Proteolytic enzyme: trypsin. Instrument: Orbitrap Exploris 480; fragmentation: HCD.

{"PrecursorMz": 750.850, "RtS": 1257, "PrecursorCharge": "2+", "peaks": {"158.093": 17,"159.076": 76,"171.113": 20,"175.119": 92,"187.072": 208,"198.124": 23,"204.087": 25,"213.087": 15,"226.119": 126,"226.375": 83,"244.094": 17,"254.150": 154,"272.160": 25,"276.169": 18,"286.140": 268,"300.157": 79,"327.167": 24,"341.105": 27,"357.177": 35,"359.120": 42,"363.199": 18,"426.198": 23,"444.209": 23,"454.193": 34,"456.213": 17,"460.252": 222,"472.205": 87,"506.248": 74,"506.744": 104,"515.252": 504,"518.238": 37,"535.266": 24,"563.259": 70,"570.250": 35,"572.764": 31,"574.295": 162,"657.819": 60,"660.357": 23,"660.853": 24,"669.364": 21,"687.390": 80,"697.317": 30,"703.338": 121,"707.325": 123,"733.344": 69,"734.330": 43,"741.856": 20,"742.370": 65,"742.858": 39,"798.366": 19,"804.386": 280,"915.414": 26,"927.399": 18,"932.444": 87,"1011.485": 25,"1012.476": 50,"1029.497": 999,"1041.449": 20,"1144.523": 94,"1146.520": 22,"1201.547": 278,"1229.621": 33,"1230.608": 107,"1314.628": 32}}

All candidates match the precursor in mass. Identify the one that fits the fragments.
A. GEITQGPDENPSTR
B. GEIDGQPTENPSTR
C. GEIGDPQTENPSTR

Option C.

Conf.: confident
Assignments: 158.093 y1-NH3 | 159.076 a2 | 171.113 internal IG | 175.119 y1 | 187.072 b2 | 198.124 internal PQ-CO | 213.087 internal DP | 226.119 internal PQ | 244.094 internal EN | 272.160 a3 | 276.169 y2 | 286.140 internal IGD | 300.157 b3 | 327.167 internal PQT | 357.177 b4 | 363.199 y3 | 444.209 a5 | 454.193 b5-H2O | 456.213 internal PQTE | 460.252 y4 | 472.205 b5 | 506.248 y9-H2O²⁺ | 506.744 y9-NH3²⁺ | 515.252 y9²⁺ | 570.250 internal PQTEN | 572.764 y10²⁺ | 574.295 y5 | 657.819 y12²⁺ | 697.317 b7 | 703.338 y6 | 798.366 b8 | 804.386 y7 | 915.414 y8-NH3 | 927.399 b9 | 932.444 y8 | 1011.485 y9-H2O | 1012.476 y9-NH3 | 1029.497 y9 | 1041.449 b10 | 1144.523 y10 | 1201.547 y11 | 1314.628 y12